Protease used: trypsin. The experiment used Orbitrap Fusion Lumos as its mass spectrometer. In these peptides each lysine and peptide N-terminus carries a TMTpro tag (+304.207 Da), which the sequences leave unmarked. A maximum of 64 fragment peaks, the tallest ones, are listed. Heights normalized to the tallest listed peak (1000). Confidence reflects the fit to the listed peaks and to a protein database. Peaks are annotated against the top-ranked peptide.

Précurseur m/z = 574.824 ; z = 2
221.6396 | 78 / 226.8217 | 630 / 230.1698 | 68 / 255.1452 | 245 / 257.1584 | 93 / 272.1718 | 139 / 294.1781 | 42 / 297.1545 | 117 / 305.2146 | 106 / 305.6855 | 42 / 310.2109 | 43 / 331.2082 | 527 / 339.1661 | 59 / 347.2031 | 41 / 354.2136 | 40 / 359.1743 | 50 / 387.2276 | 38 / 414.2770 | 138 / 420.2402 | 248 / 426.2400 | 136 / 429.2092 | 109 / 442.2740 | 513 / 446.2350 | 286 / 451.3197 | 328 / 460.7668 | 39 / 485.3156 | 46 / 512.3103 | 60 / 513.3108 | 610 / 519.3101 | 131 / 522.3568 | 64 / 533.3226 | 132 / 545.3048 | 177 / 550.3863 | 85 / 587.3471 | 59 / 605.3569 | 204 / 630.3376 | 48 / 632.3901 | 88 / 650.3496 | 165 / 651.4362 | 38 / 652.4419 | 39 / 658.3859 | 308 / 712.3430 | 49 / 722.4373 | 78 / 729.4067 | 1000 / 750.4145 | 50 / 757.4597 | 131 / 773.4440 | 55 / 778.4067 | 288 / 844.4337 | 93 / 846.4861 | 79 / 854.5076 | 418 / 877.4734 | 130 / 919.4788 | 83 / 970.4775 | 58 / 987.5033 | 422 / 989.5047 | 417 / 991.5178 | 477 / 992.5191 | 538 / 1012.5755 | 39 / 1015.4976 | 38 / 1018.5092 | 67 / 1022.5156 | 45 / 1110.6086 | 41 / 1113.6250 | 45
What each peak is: y2+ +PR at 272.1718, y5+ +MQV at 630.3376, y6+ +V at 729.4067, b1+ +N[Deamidated] at 420.2402, b2+ +V at 519.3101, b3+ +M at 650.3496, b4+ +Q at 778.4067, b5+ +V at 877.4734, y2-NH3+ at 255.1452, y3-NH3+ at 354.2136, a4+ at 750.4145, int VMQ at 359.1743, whole tag at 305.2146
Match: N[Deamidated]VMQVPR, almost certain
PTMs: deamidation on N1
Chemical formula: C43[13C]7H86N12[15N]2O14S
Calculated monoisotopic mass: 1147.6344 Da
Share of listed intensity explained: 24%
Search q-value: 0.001
Protein match: Large ribosomal subunit protein uL5 (rplE, Q6MJ25)
Location: 24-30
Taxon: Bdellovibrio bacteriovorus
Measured neutral mass: 1147.633 Da
Residues whose order the peaks leave open: P6-R7